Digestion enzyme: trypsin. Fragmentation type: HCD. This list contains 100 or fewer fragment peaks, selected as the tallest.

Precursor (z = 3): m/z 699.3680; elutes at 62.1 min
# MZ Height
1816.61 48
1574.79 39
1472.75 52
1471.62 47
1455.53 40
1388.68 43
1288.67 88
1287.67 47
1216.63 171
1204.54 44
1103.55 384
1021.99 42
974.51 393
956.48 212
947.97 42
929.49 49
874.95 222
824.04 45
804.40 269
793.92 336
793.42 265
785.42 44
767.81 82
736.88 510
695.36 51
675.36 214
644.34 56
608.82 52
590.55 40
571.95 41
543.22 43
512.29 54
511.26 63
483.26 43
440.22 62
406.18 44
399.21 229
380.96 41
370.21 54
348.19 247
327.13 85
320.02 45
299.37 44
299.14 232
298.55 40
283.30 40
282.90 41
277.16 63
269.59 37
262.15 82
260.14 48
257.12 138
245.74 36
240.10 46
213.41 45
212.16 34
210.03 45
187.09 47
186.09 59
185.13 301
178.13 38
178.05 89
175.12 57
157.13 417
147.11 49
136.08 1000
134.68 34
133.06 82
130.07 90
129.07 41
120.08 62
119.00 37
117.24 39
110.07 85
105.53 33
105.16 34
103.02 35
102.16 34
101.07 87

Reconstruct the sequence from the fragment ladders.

Precursor at m/z 699.3680 and 3+, hence neutral mass 2095.082 Da.

Reading from the C-terminal end, the y series starts at water plus a proton (19.018):
y1 175.12: +156.10 = R
y2 262.15: +87.03 = S
y3 399.21: +137.06 = H
y4 512.29: +113.08 = L/I
y5 675.36: +163.07 = Y
y6 804.40: +129.04 = E
y8 974.51: +170.11 = possibly A + V, or G + L/I (order not shown)
y9 1103.55: +129.04 = E
y10 1216.63: +113.08 = L/I
y11 1287.67: +71.04 = A
y13 1472.75: +185.08 = possibly A + N, or G + Q (order not shown)
The gap from the last y ion to the whole peptide (MH+) is 623.34, which corresponds to residues left unassigned

Stepping through the b ions from the N-terminus, beginning from a proton (1.007):
b2 185.13: +184.12 = possibly A + L/I (order not shown)
b3 348.19: +163.06 = Y
b4 511.26: +163.07 = Y

b 511.26 plus y 1472.75 differs from the neutral mass plus two protons by 113.09 = L/I

Result: {184.12}YYL{185.08}ALE{170.11}EYLHSR, incomplete where a mass is shown. Read L as L or I.

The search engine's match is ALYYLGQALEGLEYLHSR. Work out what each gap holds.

184.12: AL, 184.121 by calculation
185.08: GQ, 185.080 by calculation
170.11: GL, 170.106 by calculation
Whole peptide: calculated 2095.074 Da, measured 2095.082.

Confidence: 0.99
Annotated peaks:
- 101.07: Imm-Q
- 110.07: Imm-H
- 136.08: Imm-Y
- 157.13: a2
- 175.12: y1
- 185.13: b2
- 186.09: int GQ
- 257.12: int GQA
- 262.15: y2
- 277.16: int LY
- 299.14: int YY-CO
- 327.13: int YY
- 348.19: b3
- 370.21: int LGQA
- 399.21: y3
- 440.22: int LYY
- 483.26: a4
- 511.26: b4
- 512.29: y4
- 608.82: y10^2
- 644.34: y11^2
- 675.36: y5
- 736.88: y13^2
- 793.42: y14^2
- 793.92: y14^2 M+1
- 804.40: y6
- 874.95: y15^2
- 947.97: y16-NH3^2
- 956.48: y16^2
- 974.51: y8
- 1103.55: y9
- 1216.63: y10
- 1287.67: y11
- 1472.75: y13